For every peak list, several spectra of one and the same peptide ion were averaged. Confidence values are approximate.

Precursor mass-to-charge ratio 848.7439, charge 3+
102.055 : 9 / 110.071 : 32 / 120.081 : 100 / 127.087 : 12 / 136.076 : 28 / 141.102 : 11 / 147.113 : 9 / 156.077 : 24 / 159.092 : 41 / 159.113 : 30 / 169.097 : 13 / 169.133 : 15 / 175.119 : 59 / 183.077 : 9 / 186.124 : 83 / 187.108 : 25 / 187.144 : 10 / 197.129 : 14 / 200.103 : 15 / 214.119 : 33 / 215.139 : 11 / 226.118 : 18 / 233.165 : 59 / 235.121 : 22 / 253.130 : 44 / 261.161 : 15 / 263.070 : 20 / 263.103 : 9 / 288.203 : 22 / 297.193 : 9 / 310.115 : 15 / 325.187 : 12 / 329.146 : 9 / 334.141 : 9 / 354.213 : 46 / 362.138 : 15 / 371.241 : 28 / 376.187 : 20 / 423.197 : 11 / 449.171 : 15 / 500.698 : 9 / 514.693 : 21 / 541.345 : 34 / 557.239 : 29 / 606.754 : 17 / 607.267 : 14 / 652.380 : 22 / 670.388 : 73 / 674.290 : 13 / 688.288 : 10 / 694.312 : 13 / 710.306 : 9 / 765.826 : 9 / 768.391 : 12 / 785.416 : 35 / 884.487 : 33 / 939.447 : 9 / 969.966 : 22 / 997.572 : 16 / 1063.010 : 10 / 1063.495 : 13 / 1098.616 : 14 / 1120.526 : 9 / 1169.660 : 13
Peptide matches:
* LFDWGGAENLAYATLVDEGIPVR with a potassium ion in place of a proton (+37.956 Da) (unlocalised), probability 99%
Protein: 2-oxoglutarate dehydrogenase E1 component (sucA, P0AFG3) | Position in protein: 590-612 | Species: Escherichia coli
Fragment matches: 175.119 (y1 +R) | 371.241 (y3 +PV) | 186.124 (y3 2+) | 541.345 (y5 +GI) | 670.388 (y6 +E) | 785.416 (y7 +D) | 884.487 (y8 +V) | 997.572 (y9 +L) | 1098.616 (y10 +T) | 1169.660 (y11 +A) | 261.161 (b2 +LF) | 376.187 (b3 +D) | 354.213 (y3-NH3) | 652.380 (y6-H2O) | 768.391 (y7-NH3) | 233.165 (a2) | 169.133 (int(PV-CO)) | 187.144 (int(TL-CO)) | 197.129 (int(PV)) | 215.139 (int(TL)) | 263.103 (int(FD)) | 102.055 (imm(E)) | 120.081 (imm(F)) | 136.076 (imm(Y)) | 159.092 (imm(W))

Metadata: The sample is from Escherichia coli. MS2 fragmentation method: HCD.